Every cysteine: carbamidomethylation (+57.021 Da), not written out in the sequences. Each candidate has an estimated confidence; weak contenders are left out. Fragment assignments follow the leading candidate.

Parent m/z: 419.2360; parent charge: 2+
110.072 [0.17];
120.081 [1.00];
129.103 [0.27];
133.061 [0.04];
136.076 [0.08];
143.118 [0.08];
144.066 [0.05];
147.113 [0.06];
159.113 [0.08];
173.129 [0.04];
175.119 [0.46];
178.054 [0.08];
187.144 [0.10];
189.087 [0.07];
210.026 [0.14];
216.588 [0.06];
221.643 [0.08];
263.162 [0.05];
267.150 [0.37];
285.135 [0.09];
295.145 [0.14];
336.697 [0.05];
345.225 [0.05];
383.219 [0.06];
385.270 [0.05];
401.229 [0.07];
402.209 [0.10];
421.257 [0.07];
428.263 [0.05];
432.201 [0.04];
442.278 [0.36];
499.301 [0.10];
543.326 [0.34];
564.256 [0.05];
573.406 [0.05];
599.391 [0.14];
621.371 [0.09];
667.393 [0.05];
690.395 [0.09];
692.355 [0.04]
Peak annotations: 175.12 -> y1+; 345.23 -> y3+; 442.28 -> y4+; 221.64 -> y4++; 543.33 -> y5+; 690.40 -> y6+; 295.15 -> b2+; 263.16 -> y5-H2O++; 336.70 -> y6-H2O++; 267.15 -> a2+; 120.08 -> immonium F
Best match: FFTPAVR (confident)
Modified residues: none
Elemental formula: C41H60N10O9
Monoisotopic mass: 836.4545 Da
Error: +3.5 ppm
Share of listed intensity explained: 55%
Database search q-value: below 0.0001
From protein: Ribonuclease H2 subunit C (Rnaseh2c, Q9CQ18)
Residues: 47-53
Species: Mus musculus
Order not shown by the fragments: A5-V6

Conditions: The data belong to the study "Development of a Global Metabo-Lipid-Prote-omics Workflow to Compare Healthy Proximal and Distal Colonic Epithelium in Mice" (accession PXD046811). The sample was taken from Mus musculus. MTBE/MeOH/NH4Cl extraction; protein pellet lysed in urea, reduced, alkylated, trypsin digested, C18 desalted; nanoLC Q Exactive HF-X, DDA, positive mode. Conditions of this sample: genotype: wild type; health: healthy. Protease used: trypsin. Tandem mass spectra were obtained on Q Exactive HF-X by means of HCD fragmentation.